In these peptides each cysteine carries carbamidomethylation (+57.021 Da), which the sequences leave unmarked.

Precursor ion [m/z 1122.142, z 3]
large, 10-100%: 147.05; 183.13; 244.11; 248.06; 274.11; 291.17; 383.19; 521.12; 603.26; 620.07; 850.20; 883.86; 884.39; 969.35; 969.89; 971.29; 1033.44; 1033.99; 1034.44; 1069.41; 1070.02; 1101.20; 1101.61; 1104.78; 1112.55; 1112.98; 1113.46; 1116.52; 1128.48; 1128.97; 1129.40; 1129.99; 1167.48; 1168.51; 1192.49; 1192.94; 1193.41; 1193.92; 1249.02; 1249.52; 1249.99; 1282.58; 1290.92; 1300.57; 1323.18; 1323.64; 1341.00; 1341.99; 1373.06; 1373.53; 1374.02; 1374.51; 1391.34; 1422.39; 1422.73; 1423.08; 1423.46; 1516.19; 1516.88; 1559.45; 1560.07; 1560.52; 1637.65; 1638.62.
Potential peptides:
1. SCSGEVTM(+15.99)LCSAGAGDKPEEDPVSSEESTGFK [99%]
Mods: oxidation on M8; Monoisotopic mass: 3363.4065 Da; Bonds covered: 16 of 31; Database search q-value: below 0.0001; Protein match: PWWP domain-containing DNA repair factor 3A (Pwwp3a, Q6DID5); Residues whose order the peaks leave open: S1-C2, S3-E5, T7-M8, G13-A14, G15-D16, P18-E20, P22-V23, S25-F31
Labelled peaks: y1 = 147.05; b2 = 248.06; b5 = 521.12; b6 = 620.07; b8-H2O = 850.20; y16²⁺ = 883.86; y8 = 884.39; y18²⁺ = 969.89; y9 = 971.29; y20²⁺ = 1033.44; y21²⁺ = 1069.41; y22²⁺ = 1112.55; precursor-H2O³⁺ = 1116.52; y11 = 1167.48; y11 M+1 = 1168.51; y23²⁺ = 1192.49; y24²⁺ = 1249.02; y12 = 1282.58; y26²⁺ = 1373.53; y27²⁺ = 1423.08; y30²⁺ = 1559.45; y15 = 1637.65; y15 M+1 = 1638.62

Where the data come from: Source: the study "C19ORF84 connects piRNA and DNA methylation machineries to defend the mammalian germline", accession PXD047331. Organism: Mus musculus. Proteolysis was carried out with trypsin. How were the spectra acquired? On Orbitrap Fusion Lumos, using HCD. Fragment masses are of low resolution, good to about 0.5 m/z.